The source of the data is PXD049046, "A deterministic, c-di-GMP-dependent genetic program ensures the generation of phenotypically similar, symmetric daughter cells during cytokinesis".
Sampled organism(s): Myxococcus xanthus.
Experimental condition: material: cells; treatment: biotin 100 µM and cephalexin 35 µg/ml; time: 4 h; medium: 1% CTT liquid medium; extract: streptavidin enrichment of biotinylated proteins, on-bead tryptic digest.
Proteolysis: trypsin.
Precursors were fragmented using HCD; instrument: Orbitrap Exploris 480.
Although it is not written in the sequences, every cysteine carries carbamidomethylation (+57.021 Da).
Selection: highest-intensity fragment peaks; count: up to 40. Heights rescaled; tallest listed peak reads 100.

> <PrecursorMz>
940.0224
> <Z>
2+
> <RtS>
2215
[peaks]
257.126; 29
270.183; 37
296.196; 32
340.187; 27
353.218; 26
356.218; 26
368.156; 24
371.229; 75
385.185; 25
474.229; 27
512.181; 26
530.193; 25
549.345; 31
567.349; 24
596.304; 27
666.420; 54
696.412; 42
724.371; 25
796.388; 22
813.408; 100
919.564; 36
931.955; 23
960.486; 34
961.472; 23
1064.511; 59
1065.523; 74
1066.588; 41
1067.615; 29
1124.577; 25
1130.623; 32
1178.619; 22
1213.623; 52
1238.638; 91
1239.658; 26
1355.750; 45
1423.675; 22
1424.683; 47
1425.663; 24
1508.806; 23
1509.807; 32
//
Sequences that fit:
- GVLTPVVGPVFPLEQGAQA (prob. 0.90)
PTMs: none | Precursor mass error: +2.7 ppm | Intensity explained: 49% | Bonds covered: 7 of 18 | Neutral mass: 1878.030 Da | Termini: one end was not made by the enzyme | Residues whose order the peaks leave open: G1-L3, P5-V6, G8-V10, P12-E14, Q15-A19
Annotated peaks: y5 = 474.229 | y8 = 813.408 | y9 = 960.486 | y12 = 1213.623 | y15 = 1508.806 | b3 = 270.183 | b4 = 371.229 | b6 = 567.349 | b7 = 666.420 | b10 = 919.564 | y8-17 = 796.388 | b4-18 = 353.218 | b6-18 = 549.345 | int(QGA) = 257.126 | int(PVV) = 296.196 | int(PLE) = 340.187 | int(QGAQ) = 385.185 | int(PLEQGA) = 596.304 | y15 isotope = 1509.807